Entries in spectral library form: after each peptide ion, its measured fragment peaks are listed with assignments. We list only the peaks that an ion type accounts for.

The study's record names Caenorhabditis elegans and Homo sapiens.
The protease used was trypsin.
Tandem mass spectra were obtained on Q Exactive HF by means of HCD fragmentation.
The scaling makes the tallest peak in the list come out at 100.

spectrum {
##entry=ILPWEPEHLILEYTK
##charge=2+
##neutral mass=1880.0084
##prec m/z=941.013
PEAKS
136.076 (13) imm Y
147.113 (23) y1
159.091 (17) imm W
199.180 (36) a2
227.174 (27) b2
248.160 (25) y2
256.145 (50) int. PW-CO
284.139 (97) int. PW
411.221 (26) y3
413.181 (78) int. PWE
477.245 (12) int. PEHL
590.326 (18) int. PEHLI
653.341 (20) y5
766.431 (21) y6
827.933 (22) y13++
1002.506 (19) b8
1016.568 (17) y8
1242.676 (100) y10
1353.696 (12) y11-H2O
1371.699 (22) y11
1654.864 (13) y13
}
Match probability: 0.99

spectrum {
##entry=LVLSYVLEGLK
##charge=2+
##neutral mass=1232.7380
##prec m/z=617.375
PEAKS
86.096 (100) imm L/I
136.075 (32) imm Y
147.113 (10) y1
185.164 (78) a2
213.159 (32) b2
243.134 (6) int. LE
317.218 (12) y3
346.175 (6) int. LSY-H2O
364.185 (6) int. LSY
446.255 (6) y4
559.346 (11) y5
658.411 (6) y6
821.479 (8) y7
908.505 (14) y8
1021.583 (14) y9
}
Match probability: 0.99